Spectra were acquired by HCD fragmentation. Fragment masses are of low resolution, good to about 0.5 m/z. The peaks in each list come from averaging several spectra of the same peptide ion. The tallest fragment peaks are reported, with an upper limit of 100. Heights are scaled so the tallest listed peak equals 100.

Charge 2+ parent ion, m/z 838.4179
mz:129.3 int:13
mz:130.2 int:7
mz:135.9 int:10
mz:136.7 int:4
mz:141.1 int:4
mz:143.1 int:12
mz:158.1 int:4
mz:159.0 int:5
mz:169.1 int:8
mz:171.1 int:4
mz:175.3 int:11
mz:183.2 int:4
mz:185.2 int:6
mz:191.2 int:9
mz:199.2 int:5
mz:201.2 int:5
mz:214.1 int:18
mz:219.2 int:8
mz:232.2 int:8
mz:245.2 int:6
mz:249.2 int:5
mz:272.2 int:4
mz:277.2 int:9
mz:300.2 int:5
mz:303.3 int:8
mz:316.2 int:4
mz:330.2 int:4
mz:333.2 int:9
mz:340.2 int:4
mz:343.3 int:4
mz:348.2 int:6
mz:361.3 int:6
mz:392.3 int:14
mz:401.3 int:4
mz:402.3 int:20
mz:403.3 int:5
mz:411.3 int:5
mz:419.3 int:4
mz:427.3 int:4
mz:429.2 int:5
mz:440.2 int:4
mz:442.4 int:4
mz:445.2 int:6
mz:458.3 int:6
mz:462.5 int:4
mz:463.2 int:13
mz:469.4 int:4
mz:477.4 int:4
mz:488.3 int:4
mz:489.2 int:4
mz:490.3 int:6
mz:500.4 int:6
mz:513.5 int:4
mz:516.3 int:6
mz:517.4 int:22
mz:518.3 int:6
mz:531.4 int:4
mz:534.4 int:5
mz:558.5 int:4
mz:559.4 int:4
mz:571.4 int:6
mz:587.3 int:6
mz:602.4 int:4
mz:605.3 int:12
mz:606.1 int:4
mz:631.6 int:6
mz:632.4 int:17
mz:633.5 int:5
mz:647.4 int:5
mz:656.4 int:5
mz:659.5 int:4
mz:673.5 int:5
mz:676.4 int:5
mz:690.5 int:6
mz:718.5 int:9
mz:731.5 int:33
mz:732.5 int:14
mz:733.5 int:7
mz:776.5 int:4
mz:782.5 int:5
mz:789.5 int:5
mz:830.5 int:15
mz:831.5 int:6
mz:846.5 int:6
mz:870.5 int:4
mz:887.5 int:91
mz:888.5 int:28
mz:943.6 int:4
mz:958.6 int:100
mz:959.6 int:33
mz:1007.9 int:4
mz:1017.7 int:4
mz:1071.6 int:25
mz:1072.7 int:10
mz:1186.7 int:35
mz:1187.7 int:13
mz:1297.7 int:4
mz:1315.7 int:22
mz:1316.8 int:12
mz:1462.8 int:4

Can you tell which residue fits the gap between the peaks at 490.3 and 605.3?
The gap is 115.0, which matches aspartate (D), residue mass 115.0.

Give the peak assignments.
175.3 [y1 +R]; 232.2 [y2 +G]; 303.3 [y3 +A]; 402.3 [y4 +V]; 517.4 [y5 +D]; 632.4 [y6 +D]; 731.5 [y7 +V]; 830.5 [y8 +V]; 887.5 [y9 +G]; 958.6 [y10 +A]; 1071.6 [y11 +I]; 1186.7 [y12 +D]; 1315.7 [y13 +E]; 1462.8 [y14 +F]; 143.1 [b2 +AA]; 214.1 [b3 +A]; 361.3 [b4 +F]; 490.3 [b5 +E]; 605.3 [b6 +D]; 718.5 [b7 +I]; 789.5 [b8 +A]; 846.5 [b9 +G]; 158.1 [y1-NH3]; 500.4 [y5-NH3]; 870.5 [y9-NH3]; 1297.7 [y13-H2O]; 343.3 [b4-H2O]; 587.3 [b6-H2O]; 333.2 [a4]; 690.5 [a7]; 403.3 [y4 M+1]; 518.3 [y5 M+1]; 606.1 [b6 M+1]; 633.5 [y6 M+1]; 732.5 [y7 M+1]; 831.5 [y8 M+1]; 888.5 [y9 M+1]; 959.6 [y10 M+1]; 1072.7 [y11 M+1]; 1187.7 [y12 M+1]; 1316.8 [y13 M+1]

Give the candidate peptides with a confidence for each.
AAAFEDIAGVVDDVAGR
Chance of being right: 0.99